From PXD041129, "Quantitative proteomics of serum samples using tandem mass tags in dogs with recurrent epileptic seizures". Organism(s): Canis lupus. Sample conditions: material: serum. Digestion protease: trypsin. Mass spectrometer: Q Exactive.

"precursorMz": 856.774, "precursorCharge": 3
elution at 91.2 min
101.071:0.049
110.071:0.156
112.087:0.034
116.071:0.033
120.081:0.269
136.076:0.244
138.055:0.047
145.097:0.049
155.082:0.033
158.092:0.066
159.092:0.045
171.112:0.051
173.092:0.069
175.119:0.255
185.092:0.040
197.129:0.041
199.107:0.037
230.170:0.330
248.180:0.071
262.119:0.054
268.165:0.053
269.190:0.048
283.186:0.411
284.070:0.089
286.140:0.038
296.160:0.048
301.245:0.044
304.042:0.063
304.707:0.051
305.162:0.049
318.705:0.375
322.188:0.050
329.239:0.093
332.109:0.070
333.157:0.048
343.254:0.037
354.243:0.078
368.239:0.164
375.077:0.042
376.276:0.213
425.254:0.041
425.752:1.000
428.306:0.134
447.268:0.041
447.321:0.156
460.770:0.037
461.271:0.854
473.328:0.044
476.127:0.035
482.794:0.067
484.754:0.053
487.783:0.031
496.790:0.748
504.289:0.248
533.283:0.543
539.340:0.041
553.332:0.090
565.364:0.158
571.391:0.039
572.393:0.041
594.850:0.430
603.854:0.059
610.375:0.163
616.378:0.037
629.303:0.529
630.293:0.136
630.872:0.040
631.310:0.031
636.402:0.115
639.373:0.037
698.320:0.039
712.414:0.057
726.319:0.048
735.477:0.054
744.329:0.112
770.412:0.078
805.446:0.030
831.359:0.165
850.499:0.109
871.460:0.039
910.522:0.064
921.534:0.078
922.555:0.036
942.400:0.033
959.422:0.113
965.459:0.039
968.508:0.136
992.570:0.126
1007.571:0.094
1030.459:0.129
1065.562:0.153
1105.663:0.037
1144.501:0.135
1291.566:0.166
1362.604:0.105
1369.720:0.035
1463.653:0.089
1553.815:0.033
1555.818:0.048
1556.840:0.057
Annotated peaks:
* 175.12 = y1
* 322.19 = y2
* 629.30 = y5
* 744.33 = y6
* 831.36 = y7
* 959.42 = y8
* 1030.46 = y9
* 1144.50 = y10
* 1291.57 = y11
* 1362.60 = y12
* 1463.65 = y13
* 329.24 = b1
* 428.31 = b2
* 565.36 = b3
* 283.19 = b3++
* 636.40 = b4
* 318.71 = b4++
* 735.48 = b5
* 368.24 = b5++
* 850.50 = b6
* 425.75 = b6++
* 921.53 = b7
* 461.27 = b7++
* 992.57 = b8
* 496.79 = b8++
* 1105.66 = b9
* 553.33 = b9++
* 603.85 = b10++
* 639.37 = b11++
* 805.45 = b14++
* 158.09 = y1-NH3
* 305.16 = y2-NH3
* 726.32 = y6-H2O
* 942.40 = y8-NH3
* 487.78 = b8-H2O++
* 594.85 = b10-H2O++
* 301.25 = a1
* 145.10 = int TA-CO
* 155.08 = int TA-H2O
* 171.11 = int AV
* 173.09 = int TA
* 262.12 = int FN
* 286.14 = int AVD
* 333.16 = int AFN
* 101.07 = immonium Q
* 110.07 = immonium H
* 112.09 = immonium R-NH3
* 120.08 = immonium F
* 136.08 = immonium Y
* 230.17 = cleaved tag
Rank 1: (tmt)-VVHAVDAALTAFNAQSN(deam)GSYFR
Conf.: 98%
Modifications: a TMT 6/10/11-plex tag on the N-terminus and deamidation on N17 | Elemental formula: C112[13C]4H175N30[15N]O35 | Calculated monoisotopic mass: 2567.2971 Da | Matched intensity: 69% | Cleavages seen: 19 of 21 | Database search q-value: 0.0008 | Organism: Canis lupus | Order taken from the database: G18-Y20